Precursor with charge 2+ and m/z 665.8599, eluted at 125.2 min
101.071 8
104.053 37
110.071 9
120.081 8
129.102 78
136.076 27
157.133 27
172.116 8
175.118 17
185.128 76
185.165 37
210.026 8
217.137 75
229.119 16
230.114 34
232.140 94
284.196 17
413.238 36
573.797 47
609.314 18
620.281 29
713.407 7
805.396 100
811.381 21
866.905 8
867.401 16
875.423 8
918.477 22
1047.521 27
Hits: {"LAVEIGKWSDGR": 0.50, "LAVELGKWSDGR": 0.50}
The I/L forms fit the peaks equally well.
Labelled peaks for the leading candidate: 157.133 a2; 175.118 y1; 185.128 b2; 229.119 internal-VE; 232.140 y2; 284.196 b3; 413.238 b4; 573.797 y10^2; 609.314 y11^2; 620.281 y5; 805.396 y7; 918.477 y8; 1047.521 y9

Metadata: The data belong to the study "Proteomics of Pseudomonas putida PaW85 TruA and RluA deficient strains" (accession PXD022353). Sample: Pseudomonas putida KT2440. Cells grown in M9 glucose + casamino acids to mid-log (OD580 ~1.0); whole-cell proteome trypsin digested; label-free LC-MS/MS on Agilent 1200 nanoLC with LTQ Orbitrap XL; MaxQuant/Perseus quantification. Conditions of this sample: strain: PaW85 (KT2440 isogenic); material: whole cells; genotype: rluA deletion; medium: M9 glucose + casamino acids; time: mid-log phase. Proteolysis was carried out with trypsin. The spectra were recorded on LTQ Orbitrap XL.